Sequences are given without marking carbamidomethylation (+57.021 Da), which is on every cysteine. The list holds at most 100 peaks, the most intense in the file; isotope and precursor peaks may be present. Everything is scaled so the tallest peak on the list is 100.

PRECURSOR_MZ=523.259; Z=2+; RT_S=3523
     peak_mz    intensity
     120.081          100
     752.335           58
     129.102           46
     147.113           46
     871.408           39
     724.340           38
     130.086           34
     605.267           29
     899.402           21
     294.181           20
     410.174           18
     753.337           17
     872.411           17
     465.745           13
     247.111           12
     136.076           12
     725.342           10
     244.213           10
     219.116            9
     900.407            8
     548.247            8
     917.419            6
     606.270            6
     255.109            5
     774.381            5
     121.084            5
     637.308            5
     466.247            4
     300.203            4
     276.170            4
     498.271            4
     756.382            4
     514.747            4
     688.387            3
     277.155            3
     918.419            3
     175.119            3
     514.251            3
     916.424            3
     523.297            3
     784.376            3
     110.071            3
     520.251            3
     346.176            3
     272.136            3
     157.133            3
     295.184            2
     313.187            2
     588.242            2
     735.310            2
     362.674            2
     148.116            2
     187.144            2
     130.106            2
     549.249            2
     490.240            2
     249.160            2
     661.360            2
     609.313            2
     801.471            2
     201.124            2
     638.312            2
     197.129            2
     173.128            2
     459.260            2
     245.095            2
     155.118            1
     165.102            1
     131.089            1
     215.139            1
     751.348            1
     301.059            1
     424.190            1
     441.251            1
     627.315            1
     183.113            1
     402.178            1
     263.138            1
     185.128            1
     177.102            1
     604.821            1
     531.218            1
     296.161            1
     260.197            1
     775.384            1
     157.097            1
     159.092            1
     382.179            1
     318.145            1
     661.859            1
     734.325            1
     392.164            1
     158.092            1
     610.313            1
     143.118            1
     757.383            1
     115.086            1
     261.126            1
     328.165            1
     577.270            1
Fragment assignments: 147.113 y1 | 294.181 y2 | 441.251 y3 | 498.271 y4 | 627.315 y5 | 774.381 y6 | 465.745 y7^2+ | 272.136 b2 | 548.247 b4 | 605.267 b5 | 752.335 b6 | 899.402 b7 | 129.102 y1-H2O | 130.086 y1-NH3 | 276.170 y2-H2O | 277.155 y2-NH3 | 255.109 b2-NH3 | 402.178 b3-NH3 | 531.218 b4-NH3 | 588.242 b5-NH3 | 734.325 b6-H2O | 735.310 b6-NH3 | 520.251 a4 | 577.270 a5 | 724.340 a6 | 871.408 a7 | 514.251 precursor-H2O^2+ | 514.747 precursor-NH3^2+ | 490.240 internal RFEG | 120.081 immonium F | 121.084 immonium F isotope | 130.106 y1-H2O isotope | 131.089 y1-NH3 isotope | 148.116 y1 isotope | 295.184 y2 isotope | 466.247 y7^2+ isotope | 549.249 b4 isotope | 606.270 b5 isotope | 725.342 a6 isotope | 753.337 b6 isotope | 775.384 y6 isotope | 872.411 a7 isotope | 900.407 b7 isotope
Call: DRFEGFFK 99%
Modified residues: none; Formula: C50H68N12O13; Monoisotopic mass: 1044.5029 Da; Source protein: Ubiquitin-activating enzyme, putative (EHI_020270, C4M7T9); Protein positions: 600-607; Protein's organism: Entamoeba histolytica; Observed mass: 1044.503 Da

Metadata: Taxon: Entamoeba histolytica HM-1:IMSS. Recorded for this sample: strain: HM-1:IMSS; material: trophozoites; genotype: HA-EhRacM overexpression; treatment: DSP crosslinking; medium: BIS medium; extract: anti-HA co-immunoprecipitation eluate. Digested with trypsin. Which instrument? Orbitrap Fusion Lumos.